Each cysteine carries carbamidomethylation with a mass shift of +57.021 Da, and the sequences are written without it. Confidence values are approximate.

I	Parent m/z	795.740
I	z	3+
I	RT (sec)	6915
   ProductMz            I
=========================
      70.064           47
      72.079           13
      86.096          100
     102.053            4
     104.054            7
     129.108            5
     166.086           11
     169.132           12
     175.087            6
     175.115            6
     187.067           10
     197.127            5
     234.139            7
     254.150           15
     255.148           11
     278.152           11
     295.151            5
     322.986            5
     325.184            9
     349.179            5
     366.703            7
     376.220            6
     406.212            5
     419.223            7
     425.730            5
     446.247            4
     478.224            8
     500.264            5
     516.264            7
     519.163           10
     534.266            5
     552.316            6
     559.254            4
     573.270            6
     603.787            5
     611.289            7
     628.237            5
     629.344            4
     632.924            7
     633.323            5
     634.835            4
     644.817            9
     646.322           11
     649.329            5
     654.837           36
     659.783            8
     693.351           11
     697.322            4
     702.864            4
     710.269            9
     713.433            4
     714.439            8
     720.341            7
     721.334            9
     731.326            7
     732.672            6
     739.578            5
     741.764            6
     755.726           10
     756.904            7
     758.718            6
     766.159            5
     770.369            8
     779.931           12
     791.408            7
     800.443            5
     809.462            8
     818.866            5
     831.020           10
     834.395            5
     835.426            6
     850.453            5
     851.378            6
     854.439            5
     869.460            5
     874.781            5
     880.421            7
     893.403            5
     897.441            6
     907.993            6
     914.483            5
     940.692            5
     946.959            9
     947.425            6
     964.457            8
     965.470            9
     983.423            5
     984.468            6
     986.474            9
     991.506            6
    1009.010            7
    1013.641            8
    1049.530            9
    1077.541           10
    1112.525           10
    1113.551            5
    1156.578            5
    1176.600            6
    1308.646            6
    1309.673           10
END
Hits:
1. LAMQEFMILPVGASTFK[Carbamyl]EAMK (weak, 60%)
2. LAMQEFMILPVGASTFKEAMK[Carbamyl] (very weak, 30%)
Same sequence; the site is what is uncertain.
Protein match: phosphopyruvate hydratase (L484_003561, W9RDF9) | Measured neutral mass: 2384.198 Da
Assigned peaks (first sequence):
imm P	70.064
imm V	72.079
imm L/I	86.096
imm E	102.053
imm M	104.054
internal-PVG	254.150
y2	278.152
internal-PVGA	325.184
y4	478.224
b5	573.270
y12-NH3²⁺	646.322
y5	649.329
y12²⁺	654.837
y13-NH3²⁺	702.864
b6	720.341
b7	851.378
y7-NH3	880.421
y7	897.441
b8-NH3	947.425
b8	964.457
y8	984.468
b9	1077.541
y10	1112.525
b10-H2O	1156.578
y12	1308.646

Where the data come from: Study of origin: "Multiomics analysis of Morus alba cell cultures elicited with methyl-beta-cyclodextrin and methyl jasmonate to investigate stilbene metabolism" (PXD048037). Sample species: Morus alba. Sample details: material: suspension culture cells; extract: total protein, phenol extraction, tryptic digest. Digested with trypsin. Acquired on 6550 iFunnel Q-TOF LC/MS with CID.